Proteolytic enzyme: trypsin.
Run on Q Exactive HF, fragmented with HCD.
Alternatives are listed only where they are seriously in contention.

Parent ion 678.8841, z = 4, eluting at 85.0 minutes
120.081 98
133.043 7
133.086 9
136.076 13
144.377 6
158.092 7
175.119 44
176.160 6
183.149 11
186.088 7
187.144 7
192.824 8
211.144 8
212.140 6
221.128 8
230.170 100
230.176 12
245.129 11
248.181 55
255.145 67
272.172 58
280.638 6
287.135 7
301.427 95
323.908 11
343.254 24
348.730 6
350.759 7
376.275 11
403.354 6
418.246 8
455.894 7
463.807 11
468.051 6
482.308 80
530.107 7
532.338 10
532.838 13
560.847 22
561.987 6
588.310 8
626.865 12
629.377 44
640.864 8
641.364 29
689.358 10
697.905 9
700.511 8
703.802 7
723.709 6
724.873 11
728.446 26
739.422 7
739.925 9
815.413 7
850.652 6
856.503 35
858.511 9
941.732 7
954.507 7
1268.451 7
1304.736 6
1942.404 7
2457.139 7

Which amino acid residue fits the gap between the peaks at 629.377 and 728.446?
Between the peaks lies a gap of 99.069, matching valine (V), for which the residue mass is 99.068.

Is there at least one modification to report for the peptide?
Yes, the following: a TMT 6/10/11-plex tag on the N-terminus, a TMT 6/10/11-plex tag on K2 and carbamidomethylation on C7.

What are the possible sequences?
  [+229.1629]-IK[+229.1629]PEHGC[+57.0215]LTFSQGAVFPIPR - 99%

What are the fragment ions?
whole tag = 230.170 | imm. F = 120.081 | y4 = 482.308 | y2-17 = 255.145 | y2 = 272.172 | y5 = 629.377 | y1 = 175.119 | y8 = 856.503 | y6 = 728.446 | b1 = 343.254 | b6^2 = 560.847 | b5^2 isotope = 532.838 | internal PI-28 = 183.149 | internal FP = 245.129 | b4^2 = 463.807 | b5^2 = 532.338 | b9-17^2 isotope = 739.925 | b7^2 = 640.864 | internal PI = 211.144 | b2 = 700.511 | internal QG = 186.088 | b9-17^2 = 739.422 | y1-17 = 158.092 | imm. C(cam) = 133.043 | b2^2 = 350.759

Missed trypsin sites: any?
No, none.

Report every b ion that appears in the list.
b1, b2, b4, b5, b6 and b7.